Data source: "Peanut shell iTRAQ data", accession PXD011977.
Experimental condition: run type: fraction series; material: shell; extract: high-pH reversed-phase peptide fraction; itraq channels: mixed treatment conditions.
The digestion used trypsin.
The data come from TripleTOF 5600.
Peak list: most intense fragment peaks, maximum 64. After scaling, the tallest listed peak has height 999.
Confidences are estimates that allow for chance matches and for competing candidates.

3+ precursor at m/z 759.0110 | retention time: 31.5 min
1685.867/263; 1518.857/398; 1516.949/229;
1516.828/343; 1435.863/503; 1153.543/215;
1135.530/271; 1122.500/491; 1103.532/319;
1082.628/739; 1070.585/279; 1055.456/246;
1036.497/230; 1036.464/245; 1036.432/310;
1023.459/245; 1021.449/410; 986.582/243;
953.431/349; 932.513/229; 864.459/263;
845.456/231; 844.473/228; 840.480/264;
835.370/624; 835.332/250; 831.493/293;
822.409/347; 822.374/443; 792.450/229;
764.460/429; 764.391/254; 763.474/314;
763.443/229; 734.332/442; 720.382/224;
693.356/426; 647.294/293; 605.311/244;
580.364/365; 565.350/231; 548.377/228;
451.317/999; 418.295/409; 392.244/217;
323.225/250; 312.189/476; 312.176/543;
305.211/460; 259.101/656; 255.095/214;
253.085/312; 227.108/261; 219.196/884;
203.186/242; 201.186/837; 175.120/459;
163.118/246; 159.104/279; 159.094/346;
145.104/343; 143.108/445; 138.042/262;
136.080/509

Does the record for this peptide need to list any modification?
Yes, this peptide carries an iTRAQ 8-plex tag on the N-terminus.

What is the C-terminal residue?
It is arginine (R).

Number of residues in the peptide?
The peptide has 16 residues.

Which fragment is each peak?
159.09 imm(W), 175.12 y1, 305.21 tag ion, 312.18 y2, 392.24 b1, 647.29 y5, 693.36 b3, 734.33 y6, 822.41 b4, 835.37 y7, 953.43 b5, 1021.45 y8, 1036.46 b6-H2O, 1122.50 y9, 1135.53 b7-H2O, 1153.54 b7

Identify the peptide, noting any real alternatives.
(itraq8)-SWDEMTVTWTSGYDHR (prob. 99%)

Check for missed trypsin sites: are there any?
Missed cleavages: none.

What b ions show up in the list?
b1, b3, b4, b5 and b7.

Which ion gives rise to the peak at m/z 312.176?
Identity of m/z 312.176: y2 - the last 2 residues (HR), charge 1+.

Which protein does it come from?
Purple acid phosphatase (Ahy_A08g041228, A0A445C231), residues 197 to 212.